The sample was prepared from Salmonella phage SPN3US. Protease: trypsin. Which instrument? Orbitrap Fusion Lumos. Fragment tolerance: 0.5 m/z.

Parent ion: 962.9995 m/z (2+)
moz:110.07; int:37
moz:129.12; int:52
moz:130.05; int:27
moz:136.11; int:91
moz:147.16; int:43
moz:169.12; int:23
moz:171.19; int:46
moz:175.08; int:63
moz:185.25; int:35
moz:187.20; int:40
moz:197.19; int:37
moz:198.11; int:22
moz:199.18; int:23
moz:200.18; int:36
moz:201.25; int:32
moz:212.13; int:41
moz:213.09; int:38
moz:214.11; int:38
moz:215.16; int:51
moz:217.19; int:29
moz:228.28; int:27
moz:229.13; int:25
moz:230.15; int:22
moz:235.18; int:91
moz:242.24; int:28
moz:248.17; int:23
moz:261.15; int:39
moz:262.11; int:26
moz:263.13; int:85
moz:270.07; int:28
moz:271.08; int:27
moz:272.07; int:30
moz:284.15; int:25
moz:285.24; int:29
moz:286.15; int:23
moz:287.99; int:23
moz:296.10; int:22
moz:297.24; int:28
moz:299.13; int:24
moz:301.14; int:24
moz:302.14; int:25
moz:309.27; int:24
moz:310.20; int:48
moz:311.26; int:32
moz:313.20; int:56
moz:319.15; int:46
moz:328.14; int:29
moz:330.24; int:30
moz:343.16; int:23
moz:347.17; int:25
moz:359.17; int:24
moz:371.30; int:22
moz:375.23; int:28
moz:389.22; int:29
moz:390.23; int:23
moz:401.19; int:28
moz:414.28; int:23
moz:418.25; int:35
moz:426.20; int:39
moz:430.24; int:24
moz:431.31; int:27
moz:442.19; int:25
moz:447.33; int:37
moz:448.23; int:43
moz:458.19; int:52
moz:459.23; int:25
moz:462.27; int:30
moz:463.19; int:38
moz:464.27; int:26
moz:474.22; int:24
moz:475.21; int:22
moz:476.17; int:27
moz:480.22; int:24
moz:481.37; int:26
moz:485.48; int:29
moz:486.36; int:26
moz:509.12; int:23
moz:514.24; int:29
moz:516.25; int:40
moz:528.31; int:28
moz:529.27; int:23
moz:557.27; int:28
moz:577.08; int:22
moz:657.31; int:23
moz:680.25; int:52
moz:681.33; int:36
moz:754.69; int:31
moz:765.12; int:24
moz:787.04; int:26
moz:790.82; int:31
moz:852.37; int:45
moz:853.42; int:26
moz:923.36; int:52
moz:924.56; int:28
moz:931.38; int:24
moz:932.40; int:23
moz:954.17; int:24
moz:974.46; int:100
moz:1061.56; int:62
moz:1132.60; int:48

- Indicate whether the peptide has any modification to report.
  Yes, the following: oxidation on M6.

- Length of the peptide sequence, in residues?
  The peptide has 18 residues.

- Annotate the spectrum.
  y1 = 147.16, y4 = 462.27, y9 = 974.46, y10 = 1061.56, y11 = 1132.60, b2 = 263.13, b4 = 476.17, b6 = 680.25, y1-H2O = 129.12, y2-H2O = 242.24, b4-H2O = 458.19, b5-NH3 = 516.25, a2 = 235.18, precursor-H2O^2 = 954.17

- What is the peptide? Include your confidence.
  {"YVVNGM[Oxidation]LASPSLQSAMIK": 0.99}